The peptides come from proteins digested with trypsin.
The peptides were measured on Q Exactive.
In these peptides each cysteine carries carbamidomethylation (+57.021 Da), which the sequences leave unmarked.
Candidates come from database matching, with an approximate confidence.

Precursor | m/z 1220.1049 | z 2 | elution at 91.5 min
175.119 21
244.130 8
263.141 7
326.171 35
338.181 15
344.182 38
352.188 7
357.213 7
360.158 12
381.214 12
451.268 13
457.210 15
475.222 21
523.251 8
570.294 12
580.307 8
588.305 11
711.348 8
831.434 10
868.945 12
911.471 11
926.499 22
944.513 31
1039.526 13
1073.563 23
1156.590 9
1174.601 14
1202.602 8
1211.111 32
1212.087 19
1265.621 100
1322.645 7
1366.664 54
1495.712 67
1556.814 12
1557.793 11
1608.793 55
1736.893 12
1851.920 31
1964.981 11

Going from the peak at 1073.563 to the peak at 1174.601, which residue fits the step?
The gap is 101.038, which matches threonine (T), residue mass 101.048.

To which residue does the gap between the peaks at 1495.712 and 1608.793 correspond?
The distance between the peaks is 113.081, which fits the residue mass of leucine or isoleucine (L/I), 113.084.

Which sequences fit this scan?
ETLMLDKLETPEQSIMEIYR 90%

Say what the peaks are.
y_1 = 175.119, int DK = 244.130, b_3-H2O = 326.171, y_2 = 338.181, b_3 = 344.182, int LDK = 357.213, int MLD = 360.158, y_3 = 451.268, b_4-H2O = 457.210, b_4 = 475.222, b_5-H2O = 570.294, y_4 = 580.307, b_5 = 588.305, y_5 = 711.348, b_7 = 831.434, y_14^2 = 868.945, y_7 = 911.471, b_8-H2O = 926.499, b_8 = 944.513, y_8 = 1039.526, b_9 = 1073.563, b_10-H2O = 1156.590, b_10 = 1174.601, precursor-H2O^2 = 1211.111, y_10 = 1265.621, y_11 = 1366.664, y_12 = 1495.712, y_13 = 1608.793, y_14 = 1736.893, y_15 = 1851.920, y_16 = 1964.981